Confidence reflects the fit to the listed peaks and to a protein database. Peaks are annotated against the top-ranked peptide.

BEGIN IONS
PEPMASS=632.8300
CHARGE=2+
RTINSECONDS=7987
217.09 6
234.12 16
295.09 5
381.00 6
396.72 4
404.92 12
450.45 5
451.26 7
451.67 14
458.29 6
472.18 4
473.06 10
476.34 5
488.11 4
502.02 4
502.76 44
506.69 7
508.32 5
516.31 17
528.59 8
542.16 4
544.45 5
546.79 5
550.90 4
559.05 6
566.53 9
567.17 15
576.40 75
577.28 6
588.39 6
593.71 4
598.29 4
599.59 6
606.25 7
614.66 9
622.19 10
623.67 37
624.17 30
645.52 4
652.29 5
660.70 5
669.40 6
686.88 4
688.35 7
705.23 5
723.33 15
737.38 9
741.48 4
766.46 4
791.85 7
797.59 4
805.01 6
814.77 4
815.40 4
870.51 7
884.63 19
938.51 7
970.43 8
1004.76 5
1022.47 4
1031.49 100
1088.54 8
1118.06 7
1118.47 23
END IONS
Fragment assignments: 1031.49 [b6], 623.67 [p-H2O^2+], 1118.47 [b7], 884.63 [b5], 234.12 [y2], 622.19 [b3], 737.38 [b4], 217.09 [y2-NH3], 381.00 [y3]
Match: (+304.21)-AFVDFFSQ - highly likely
Modifications: a TMTpro tag on the N-terminus | Molecular formula: C55[13C]7H86N10[15N]2O16 | Calculated monoisotopic mass: 1263.6460 Da | Precursor error: -0.5 ppm | Bond coverage: 5 of 7 | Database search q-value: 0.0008 | Neutral mass: 1263.645 Da | Cleavage: one end was not made by the enzyme

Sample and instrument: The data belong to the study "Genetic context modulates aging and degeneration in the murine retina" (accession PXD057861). Sample organism: Mus musculus. Sample conditions: material: retina; mixed conditions: nine mouse strains at 4, 12 and 18 months, both sexes, plus pooled carrier channel. Proteins were digested with trypsin. Measured on Orbitrap Eclipse (CID). Fragments were measured at unit resolution, so match them within 0.5 m/z.